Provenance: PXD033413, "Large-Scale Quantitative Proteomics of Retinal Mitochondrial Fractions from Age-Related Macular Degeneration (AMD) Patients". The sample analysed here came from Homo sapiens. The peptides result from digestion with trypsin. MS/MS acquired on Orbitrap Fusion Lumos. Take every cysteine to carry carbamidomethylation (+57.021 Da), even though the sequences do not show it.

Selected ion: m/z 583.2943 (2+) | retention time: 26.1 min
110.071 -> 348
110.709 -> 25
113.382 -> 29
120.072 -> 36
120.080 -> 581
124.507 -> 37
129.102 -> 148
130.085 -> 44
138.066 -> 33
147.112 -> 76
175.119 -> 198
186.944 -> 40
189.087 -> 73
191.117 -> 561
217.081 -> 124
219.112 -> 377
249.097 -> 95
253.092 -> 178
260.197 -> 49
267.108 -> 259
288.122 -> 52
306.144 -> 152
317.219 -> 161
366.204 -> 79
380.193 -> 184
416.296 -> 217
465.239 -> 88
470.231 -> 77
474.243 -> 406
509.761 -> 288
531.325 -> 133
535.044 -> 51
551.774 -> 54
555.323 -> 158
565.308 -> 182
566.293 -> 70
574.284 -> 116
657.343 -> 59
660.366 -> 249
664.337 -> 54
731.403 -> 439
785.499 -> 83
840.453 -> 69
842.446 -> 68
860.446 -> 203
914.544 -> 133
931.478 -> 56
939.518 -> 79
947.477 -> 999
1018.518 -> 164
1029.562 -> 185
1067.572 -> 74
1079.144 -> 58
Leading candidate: FASEAEDKIR [99%]
PTMs: none; Elemental formula: C50H80N14O18; Calculated mass: 1164.5775 Da; Precursor error: -3.0 ppm; Share of listed intensity explained: 62%; Protein match: Leucine--tRNA ligase, cytoplasmic (LARS1, Q9P2J5); Location: 1040-1049; Species: Homo sapiens; Measured neutral mass: 1164.574 Da; Order taken from the database: K8-I9
Peak annotations: 947.477 [y8]; 120.080 [F immonium]; 191.117 [a2]; 731.403 [y6]; 474.243 [y8^2]; 219.112 [b2]; 509.761 [y9^2]; 660.366 [y5]; 416.296 [y3]; 860.446 [y7]; 175.119 [y1]; 1018.518 [y9]; 306.144 [b3]; 531.325 [y4]; 217.081 [int. SE]; 574.284 [parent-18^2]; 465.239 [y8-18^2]; 366.204 [y6^2]; 189.087 [int. SE-28]